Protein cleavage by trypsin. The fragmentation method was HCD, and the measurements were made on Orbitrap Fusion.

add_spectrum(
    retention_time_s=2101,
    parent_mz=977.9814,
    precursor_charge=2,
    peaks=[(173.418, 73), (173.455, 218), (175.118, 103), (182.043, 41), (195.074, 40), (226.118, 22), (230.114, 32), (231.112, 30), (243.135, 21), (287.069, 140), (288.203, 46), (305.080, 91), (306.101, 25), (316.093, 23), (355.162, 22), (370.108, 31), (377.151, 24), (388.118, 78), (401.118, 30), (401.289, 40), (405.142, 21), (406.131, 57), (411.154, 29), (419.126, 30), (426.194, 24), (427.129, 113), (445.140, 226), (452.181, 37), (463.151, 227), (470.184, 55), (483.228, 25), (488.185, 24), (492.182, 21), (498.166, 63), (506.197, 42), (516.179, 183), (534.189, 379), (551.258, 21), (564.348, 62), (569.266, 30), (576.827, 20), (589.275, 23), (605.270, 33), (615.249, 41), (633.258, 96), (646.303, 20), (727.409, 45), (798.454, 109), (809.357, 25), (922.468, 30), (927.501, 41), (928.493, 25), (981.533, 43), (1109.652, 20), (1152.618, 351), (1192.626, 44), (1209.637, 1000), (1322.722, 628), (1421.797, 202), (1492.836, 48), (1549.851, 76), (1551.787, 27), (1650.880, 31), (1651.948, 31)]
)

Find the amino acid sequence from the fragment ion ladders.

Neutral mass 1953.948 Da (precursor m/z 977.9814, 2+).

From the C-terminus, the y series, with water plus one proton (19.018) as its origin:
y1 175.118: +156.100 = R
y2 288.203: +113.085 = L/I
y3 401.289: +113.086 = L/I
y4 564.348: +163.059 = Y
y5 727.409: +163.061 = Y
y6 798.454: +71.045 = A
y7 927.501: +129.047 = E
y9 1152.618: +225.117 = a gap, perhaps P + Q
y10 1209.637: +57.019 = G
y11 1322.722: +113.085 = L/I
y12 1421.797: +99.075 = V
y13 1492.836: +71.039 = A
y14 1549.851: +57.015 = G
y15 1650.880: +101.029 = T
Remainder from the last y ion to MH+: 304.08 = residues left unassigned

b series, read from the N-terminus, starting from a proton (1.007):
b? 305.080: +304.073 = residues left unassigned
b? 406.131: +101.051 = T
b? 463.151: +57.020 = G
b? 534.189: +71.038 = A
b? 633.258: +99.069 = V

These steps get as far as [gap 304.073]TGAVLG[gap 225.117]EAYYLLR, leaving the gaps open. I and L are not distinguished.

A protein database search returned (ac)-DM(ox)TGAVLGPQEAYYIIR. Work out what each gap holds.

304.073: (ac)-DM(ox), 304.073 by calculation
225.117: PQ, 225.111 by calculation
Whole peptide: calculated 1953.951 Da, measured 1953.948.

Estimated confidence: probable, 85%
Peak assignments: 175.118 y_1, 226.118 PQ internal, 230.114 TGA internal, 287.069 b_2-H2O, 288.203 y_2, 305.080 b_2, 355.162 PQE internal, 377.151 M(ox)TGA internal, 388.118 b_3-H2O, 401.289 y_3, 406.131 b_3, 445.140 b_4-H2O, 463.151 b_4, 506.197 a_5, 516.179 b_5-H2O, 534.189 b_5, 564.348 y_4, 615.249 b_6-H2O, 633.258 b_6, 727.409 y_5, 798.454 y_6, 927.501 y_7, 1152.618 y_9, 1209.637 y_10, 1322.722 y_11, 1421.797 y_12, 1492.836 y_13, 1549.851 y_14, 1650.880 y_15